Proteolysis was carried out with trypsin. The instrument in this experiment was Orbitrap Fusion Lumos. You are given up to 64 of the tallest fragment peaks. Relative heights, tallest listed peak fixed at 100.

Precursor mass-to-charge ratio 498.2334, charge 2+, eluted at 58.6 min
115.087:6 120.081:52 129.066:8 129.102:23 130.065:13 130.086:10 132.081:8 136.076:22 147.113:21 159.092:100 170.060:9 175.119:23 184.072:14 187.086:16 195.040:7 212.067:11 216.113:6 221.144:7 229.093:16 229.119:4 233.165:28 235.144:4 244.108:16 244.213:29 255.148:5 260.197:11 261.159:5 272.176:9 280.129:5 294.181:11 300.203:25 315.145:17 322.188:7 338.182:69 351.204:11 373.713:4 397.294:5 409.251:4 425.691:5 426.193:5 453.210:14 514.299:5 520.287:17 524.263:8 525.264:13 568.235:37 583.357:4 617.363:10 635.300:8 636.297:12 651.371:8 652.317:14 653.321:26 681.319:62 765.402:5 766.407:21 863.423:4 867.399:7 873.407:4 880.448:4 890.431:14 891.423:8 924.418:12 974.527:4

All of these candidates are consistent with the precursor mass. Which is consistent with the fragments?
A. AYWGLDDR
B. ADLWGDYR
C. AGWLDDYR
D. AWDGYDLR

Best fit: C
How many b and y ions match? 2 for A, 4 for B, 9 for C and 2 for D.

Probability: 99%
Ions assigned:
y1: 175.12
y2: 338.18
y3: 453.21
y4: 568.24
y5: 681.32
y6: 867.40
y7: 924.42
b2: 129.07
b3: 315.15
y6-17^2+: 425.69
imm Y: 136.08
imm W: 159.09